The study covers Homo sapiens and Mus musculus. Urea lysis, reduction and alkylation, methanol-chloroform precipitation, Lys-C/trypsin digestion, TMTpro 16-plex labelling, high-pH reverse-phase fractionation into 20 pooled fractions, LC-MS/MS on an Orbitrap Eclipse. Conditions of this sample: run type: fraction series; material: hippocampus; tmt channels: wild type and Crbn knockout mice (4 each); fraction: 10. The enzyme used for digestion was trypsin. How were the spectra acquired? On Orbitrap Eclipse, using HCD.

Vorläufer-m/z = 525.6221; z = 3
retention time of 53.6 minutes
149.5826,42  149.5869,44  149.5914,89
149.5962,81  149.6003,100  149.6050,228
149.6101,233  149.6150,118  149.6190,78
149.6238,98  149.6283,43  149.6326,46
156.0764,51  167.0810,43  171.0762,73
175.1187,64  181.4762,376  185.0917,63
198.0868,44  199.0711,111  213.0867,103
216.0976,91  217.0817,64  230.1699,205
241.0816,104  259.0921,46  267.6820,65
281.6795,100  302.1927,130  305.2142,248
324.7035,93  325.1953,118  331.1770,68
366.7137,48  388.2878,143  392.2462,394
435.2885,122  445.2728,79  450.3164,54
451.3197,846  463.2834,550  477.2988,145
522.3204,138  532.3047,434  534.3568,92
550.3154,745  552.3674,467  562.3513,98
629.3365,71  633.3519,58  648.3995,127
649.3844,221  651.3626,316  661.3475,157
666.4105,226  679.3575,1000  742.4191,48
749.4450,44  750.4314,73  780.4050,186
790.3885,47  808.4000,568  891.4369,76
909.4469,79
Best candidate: [+304.2071]-SASEETNTK[+304.2071] (99%)
Mods: a TMTpro tag on the N-terminus and a TMTpro tag on K9 | Theoretical neutral mass: 1573.8445 Da | Mass error: +0.0 ppm | Intensity explained: 72% | Backbone bonds with an ion: 8 of 8 | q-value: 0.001
Identified fragments: 451.3197 (y1), 552.3674 (y2), 666.4105 (y3), 392.2462 (b1), 463.2834 (b2), 550.3154 (b3), 679.3575 (b4), 808.4000 (b5), 909.4469 (b6), 534.3568 (y2-H2O), 267.6820 (y2-H2O²⁺), 648.3995 (y3-H2O), 649.3844 (y3-NH3), 324.7035 (y3-H2O²⁺), 325.1953 (y3-NH3²⁺), 749.4450 (y4-H2O), 750.4314 (y4-NH3), 445.2728 (b2-H2O), 532.3047 (b3-H2O), 661.3475 (b4-H2O), 790.3885 (b5-H2O), 891.4369 (b6-H2O), 435.2885 (a2), 522.3204 (a3), 651.3626 (a4), 780.4050 (a5), 198.0868 (TN-H2O internal), 199.0711 (SE-H2O internal), 216.0976 (TN internal), 217.0817 (SE internal), 241.0816 (EE-H2O internal), 259.0921 (EE internal), 305.2142 (cleaved tag)